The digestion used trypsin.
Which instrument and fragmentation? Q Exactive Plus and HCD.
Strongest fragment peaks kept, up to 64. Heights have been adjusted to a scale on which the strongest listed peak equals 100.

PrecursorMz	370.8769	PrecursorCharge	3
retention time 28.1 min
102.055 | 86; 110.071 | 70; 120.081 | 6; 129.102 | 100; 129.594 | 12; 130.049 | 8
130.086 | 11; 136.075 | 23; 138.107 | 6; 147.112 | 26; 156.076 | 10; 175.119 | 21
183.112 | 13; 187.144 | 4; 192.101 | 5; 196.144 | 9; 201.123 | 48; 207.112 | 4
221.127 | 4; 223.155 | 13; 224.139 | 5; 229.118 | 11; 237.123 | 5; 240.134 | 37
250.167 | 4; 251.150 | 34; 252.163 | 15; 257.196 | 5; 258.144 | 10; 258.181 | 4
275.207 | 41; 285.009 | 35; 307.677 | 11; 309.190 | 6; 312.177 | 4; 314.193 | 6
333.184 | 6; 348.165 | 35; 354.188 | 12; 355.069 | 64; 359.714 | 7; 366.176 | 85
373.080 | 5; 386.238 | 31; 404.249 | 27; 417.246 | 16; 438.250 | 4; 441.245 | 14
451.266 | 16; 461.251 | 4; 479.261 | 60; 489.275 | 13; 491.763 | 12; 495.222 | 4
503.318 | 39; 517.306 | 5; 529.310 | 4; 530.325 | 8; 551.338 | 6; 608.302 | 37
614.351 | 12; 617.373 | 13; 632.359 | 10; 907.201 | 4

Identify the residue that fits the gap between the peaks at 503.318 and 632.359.
Observed difference: 129.041. Matching residue: glutamate (E). Residue mass: 129.043.

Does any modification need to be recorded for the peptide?
No modification to report.

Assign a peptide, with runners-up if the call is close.
HLDLEVEKK (confidence 99%)

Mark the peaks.
129.102 (y1-H2O); 102.055 (imm E); 366.176 (b3); 110.071 (imm H); 479.261 (b4); 201.123 (internal LD-CO); 275.207 (y2); 503.318 (y4); 240.134 (b4++); 608.302 (b5); 348.165 (b3-H2O); 251.150 (b2); 386.238 (y3-H2O); 404.249 (y3); 147.112 (y1); 451.266 (a4); 252.163 (y4++); 223.155 (a2); 614.351 (y5-H2O); 129.594 (y2-NH3++); 354.188 (b6++); 307.677 (y5-H2O++); 130.086 (y1-NH3); 229.118 (internal LD); 258.144 (internal EK); 632.359 (y5); 138.107 (y2++); 257.196 (y2-H2O); 258.181 (y2-NH3); 461.251 (b4-H2O)

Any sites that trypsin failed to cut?
1, on the C-terminal side of K8.